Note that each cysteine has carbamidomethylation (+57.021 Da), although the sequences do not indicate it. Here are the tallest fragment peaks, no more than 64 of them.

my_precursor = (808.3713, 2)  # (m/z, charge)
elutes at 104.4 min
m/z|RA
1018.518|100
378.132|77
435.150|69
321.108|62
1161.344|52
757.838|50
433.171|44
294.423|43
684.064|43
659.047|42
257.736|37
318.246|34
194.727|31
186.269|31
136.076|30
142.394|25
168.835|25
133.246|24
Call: [Formyl]-YEGGYPALTEVM[Oxidation]NK (tentative)
Neutral mass: 1614.728 Da
Peak annotations: 136.08 is Imm-Y, 321.11 is b2, 378.13 is b3, 435.15 is b4, 1018.52 is y9

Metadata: The sample material stems from Homo sapiens. Sample details: material: cell line lysate, R-catcher-enriched proteins; treatment: R-catcher pull-down (N-terminal arginylation binder); extract: whole-protein tryptic digest, high-pH RPLC fractionated; fraction: high-pH fraction 03. Digestion protease: trypsin. How were the spectra acquired? On Q Exactive, using HCD.